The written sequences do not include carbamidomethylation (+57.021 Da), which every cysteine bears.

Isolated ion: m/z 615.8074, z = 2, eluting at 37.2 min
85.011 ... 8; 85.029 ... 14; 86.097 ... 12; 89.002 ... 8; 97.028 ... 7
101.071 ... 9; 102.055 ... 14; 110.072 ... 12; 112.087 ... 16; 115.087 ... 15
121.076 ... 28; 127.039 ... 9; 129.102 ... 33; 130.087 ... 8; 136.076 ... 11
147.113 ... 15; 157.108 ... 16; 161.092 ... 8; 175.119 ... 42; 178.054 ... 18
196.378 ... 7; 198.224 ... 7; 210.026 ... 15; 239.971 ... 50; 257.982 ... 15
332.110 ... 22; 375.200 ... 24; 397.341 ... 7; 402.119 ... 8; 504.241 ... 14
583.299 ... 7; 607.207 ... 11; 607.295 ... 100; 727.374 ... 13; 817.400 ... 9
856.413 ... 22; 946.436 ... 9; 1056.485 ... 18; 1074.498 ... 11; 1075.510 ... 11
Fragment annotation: 86.097 -> imm L/I; 101.071 -> imm Q; 102.055 -> imm E; 112.087 -> imm R-NH3; 157.108 -> y1-H2O; 175.119 -> y1; 375.200 -> y3; 504.241 -> y4; 607.295 -> parent-NH3++; 727.374 -> b6; 817.400 -> y7; 856.413 -> b7; 946.436 -> y8; 1056.485 -> b9; 1074.498 -> y9; 1075.510 -> y9 isotope
Proposed sequence: RQELAEEAER, secure
Mass error: +0.2 ppm | Matched intensity: 50% | Bond coverage: 6 of 9 | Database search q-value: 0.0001 | Observed mass: 1229.600 Da | Order taken from the database: L4-E6, A8-E9

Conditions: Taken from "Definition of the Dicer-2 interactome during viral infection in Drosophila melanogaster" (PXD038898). Species of origin: Drosophila melanogaster. Experimental condition: material: whole adult flies; extract: anti-GFP immunoprecipitate. Digestion was done with trypsin. MS instrument: Q Exactive.